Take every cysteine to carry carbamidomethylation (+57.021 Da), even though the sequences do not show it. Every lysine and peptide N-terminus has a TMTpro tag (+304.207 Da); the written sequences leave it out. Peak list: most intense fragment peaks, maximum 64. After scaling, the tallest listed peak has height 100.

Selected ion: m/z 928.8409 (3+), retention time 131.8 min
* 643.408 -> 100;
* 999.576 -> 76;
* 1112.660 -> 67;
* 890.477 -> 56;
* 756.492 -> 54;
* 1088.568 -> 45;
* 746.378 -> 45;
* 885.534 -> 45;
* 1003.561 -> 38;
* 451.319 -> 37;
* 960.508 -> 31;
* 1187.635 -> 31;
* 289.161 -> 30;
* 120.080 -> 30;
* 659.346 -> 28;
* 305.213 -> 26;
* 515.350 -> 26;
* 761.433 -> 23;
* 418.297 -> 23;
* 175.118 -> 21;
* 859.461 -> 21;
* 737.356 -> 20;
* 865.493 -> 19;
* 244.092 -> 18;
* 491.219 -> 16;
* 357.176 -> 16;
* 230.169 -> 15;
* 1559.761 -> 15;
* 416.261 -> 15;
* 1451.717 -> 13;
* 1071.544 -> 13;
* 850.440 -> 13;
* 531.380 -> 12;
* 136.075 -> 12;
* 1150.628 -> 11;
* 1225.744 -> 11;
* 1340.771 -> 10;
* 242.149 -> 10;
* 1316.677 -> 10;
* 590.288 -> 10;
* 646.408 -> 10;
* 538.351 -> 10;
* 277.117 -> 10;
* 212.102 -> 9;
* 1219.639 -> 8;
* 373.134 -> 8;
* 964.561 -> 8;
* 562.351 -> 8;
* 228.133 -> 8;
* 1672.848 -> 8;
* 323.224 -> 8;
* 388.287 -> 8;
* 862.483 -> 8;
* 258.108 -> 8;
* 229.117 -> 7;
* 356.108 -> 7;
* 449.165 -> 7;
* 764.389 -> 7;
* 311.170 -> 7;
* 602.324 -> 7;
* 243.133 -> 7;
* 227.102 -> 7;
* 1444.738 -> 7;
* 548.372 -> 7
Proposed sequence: PLQIENIIDQEVQTLSGGELQR
Match probability: 98%
Precursor mass error: +0.7 ppm
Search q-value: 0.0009
Observed mass: 2783.501 Da
Order not shown by the fragments: P1-L2, G18-E19, L20-Q21
Fragment matches: {"y1": 175.118, "internal-NI": 228.133, "internal-ID": 229.117, "internal-LQ": 242.149, "internal-IE": 243.133, "internal-EN": 244.092, "internal-QE": 258.108, "whole tag": 305.213, "internal-IEN": 357.176, "internal-DQE": 373.134, "y3": 416.261, "b2": 515.350, "y5": 602.324, "b3": 643.408, "y6": 659.346, "y7": 746.378, "b4": 756.492, "y8": 859.461, "b5": 885.534, "y9": 960.508, "b6": 999.576, "y19(2+)": 1071.544, "y10": 1088.568, "b7": 1112.660, "y11": 1187.635, "b8": 1225.744, "y12": 1316.677, "b9": 1340.771, "y13": 1444.738, "y14": 1559.761, "y15": 1672.848}

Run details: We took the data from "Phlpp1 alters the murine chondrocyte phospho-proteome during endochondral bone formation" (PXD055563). The biological source of the sample is Mus musculus. Recorded for this sample: material: chondrocytes; extract: total protein (unenriched); fraction: 01. Peptides were produced with trypsin as the protease. For these measurements the instrument was Orbitrap Fusion Lumos.